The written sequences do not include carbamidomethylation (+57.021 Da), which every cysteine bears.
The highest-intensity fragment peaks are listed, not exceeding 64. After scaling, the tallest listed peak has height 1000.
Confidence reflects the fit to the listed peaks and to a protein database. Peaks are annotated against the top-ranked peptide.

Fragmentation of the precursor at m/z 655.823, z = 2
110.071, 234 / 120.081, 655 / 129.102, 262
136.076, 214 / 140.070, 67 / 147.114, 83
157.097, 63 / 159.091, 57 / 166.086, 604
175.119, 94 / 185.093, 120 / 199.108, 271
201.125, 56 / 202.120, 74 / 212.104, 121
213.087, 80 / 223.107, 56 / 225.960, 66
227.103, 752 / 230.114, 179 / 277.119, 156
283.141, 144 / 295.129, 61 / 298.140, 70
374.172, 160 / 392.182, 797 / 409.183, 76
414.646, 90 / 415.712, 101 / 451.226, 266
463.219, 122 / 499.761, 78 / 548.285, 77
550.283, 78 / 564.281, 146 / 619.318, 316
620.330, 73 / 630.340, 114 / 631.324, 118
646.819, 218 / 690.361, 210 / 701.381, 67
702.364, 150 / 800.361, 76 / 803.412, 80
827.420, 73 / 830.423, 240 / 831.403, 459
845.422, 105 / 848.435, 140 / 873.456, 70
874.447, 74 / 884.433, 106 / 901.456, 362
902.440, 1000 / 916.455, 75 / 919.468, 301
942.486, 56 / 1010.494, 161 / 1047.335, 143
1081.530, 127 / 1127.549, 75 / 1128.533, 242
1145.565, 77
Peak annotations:
ion	m/z
y1	166.086
y2	295.129
y3	392.182
y4	463.219
y7	800.361
y9	1010.494
y10	1081.530
b2	230.114
b9	919.468
b11	1145.565
y2-H2O	277.119
y3-H2O	374.172
b2-H2O	212.104
b2-NH3	213.087
b3-H2O	283.141
b6-H2O	630.340
b6-NH3	631.324
b7-NH3	702.364
b8-H2O	830.423
b8-NH3	831.403
b8-H2O 2+	415.712
b9-H2O	901.456
b9-NH3	902.440
b9-H2O 2+	451.226
b10-H2O 2+	499.761
b11-H2O	1127.549
b11-NH3	1128.533
b11-H2O 2+	564.281
a2	202.120
parent-H2O 2+	646.819
int(PE-CO)	199.108
int(PE)	227.103
int(EAP)	298.140
int(HAEA)	409.183
int(PIHAE)	548.285
int(PIHAEA)	619.318
immonium H	110.071
immonium F	120.081
Interpretation: QTAPIHAEAPEF, 99%
Chemical formula: C59H87N15O19
Intensity explained: 78%
Cleavages seen: 7 of 11
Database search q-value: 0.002
Cleavage: one end was not made by the enzyme
Order not shown by the fragments: Q1-T2, P4-I5, H6-E8

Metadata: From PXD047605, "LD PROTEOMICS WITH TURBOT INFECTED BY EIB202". Species of origin: Scophthalmus maximus. The sample: material: liver lipid droplets; time: 48 hours post-injection; treatment: PBS injection (control). Protein digestion was performed with trypsin. Spectra were recorded on Q Exactive HF using HCD fragmentation.